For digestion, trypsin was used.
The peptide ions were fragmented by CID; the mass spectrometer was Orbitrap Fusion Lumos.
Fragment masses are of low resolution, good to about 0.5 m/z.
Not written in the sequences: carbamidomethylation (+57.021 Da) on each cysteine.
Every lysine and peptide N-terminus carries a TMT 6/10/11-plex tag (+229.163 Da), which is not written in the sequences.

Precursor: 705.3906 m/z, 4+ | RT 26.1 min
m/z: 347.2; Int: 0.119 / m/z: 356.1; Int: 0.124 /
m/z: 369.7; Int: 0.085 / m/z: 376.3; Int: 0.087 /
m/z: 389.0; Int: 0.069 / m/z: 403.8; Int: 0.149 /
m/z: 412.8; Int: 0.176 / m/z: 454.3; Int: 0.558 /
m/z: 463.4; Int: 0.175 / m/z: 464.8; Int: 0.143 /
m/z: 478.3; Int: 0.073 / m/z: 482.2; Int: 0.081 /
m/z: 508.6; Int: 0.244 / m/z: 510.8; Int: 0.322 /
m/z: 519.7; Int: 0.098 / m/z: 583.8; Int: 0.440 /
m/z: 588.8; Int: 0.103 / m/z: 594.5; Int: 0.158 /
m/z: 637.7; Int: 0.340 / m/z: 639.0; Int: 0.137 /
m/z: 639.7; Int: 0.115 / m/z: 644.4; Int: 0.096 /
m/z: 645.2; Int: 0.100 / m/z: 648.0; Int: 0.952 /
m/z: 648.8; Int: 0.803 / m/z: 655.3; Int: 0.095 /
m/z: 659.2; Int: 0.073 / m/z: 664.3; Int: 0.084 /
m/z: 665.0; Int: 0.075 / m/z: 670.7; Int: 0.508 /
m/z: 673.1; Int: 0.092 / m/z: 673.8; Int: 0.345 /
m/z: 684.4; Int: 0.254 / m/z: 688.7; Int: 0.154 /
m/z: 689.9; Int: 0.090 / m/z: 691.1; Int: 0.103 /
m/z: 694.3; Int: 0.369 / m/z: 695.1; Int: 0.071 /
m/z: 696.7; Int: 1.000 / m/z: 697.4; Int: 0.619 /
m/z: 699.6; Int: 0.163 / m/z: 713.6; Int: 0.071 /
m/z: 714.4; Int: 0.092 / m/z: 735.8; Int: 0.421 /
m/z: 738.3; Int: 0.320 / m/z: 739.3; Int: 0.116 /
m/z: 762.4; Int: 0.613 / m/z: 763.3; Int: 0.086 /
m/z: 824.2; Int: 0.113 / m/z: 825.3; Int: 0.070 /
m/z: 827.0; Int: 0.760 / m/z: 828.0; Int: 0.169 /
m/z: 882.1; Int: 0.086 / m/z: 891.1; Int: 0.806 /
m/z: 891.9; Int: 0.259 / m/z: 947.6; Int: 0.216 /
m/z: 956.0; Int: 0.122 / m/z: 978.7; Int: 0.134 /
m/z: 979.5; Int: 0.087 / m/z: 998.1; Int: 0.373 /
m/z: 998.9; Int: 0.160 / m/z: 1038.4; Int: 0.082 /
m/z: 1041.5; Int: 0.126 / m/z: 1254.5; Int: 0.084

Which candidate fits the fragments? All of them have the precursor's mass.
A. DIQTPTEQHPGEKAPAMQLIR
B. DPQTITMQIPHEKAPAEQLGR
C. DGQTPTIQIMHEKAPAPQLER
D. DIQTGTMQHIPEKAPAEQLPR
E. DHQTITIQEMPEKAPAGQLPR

Answer: E (DHQTITIQEMPEKAPAGQLPR). b and y ions with a match: 7 for A, 6 for B, 9 for C, 7 for D and 25 for E.

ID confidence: 99%
Marked peaks:
- 738.3: y7
- 369.7: y7^2+
- 696.7: y11^2+
- 891.1: y14^2+
- 594.5: y14^3+
- 947.6: y15^2+
- 998.1: y16^2+
- 482.2: b2
- 824.2: b5
- 412.8: b5^2+
- 463.4: b6^2+
- 1038.4: b7
- 713.6: b10^2+
- 670.7: b13^3+
- 1041.5: b14^2+
- 454.3: a2
- 583.8: b8^2+ or y9^2+
- 648.8: y10^2+ or b9^2+
- 694.3: b4-NH3 or b14^3+
- 762.4: y12^2+ or b11^2+
- 827.0: y13^2+ or b12^2+
- 882.1: y14-H2O^2+ or b20^3+
- 739.3: y7 isotope
- 825.3: b5 isotope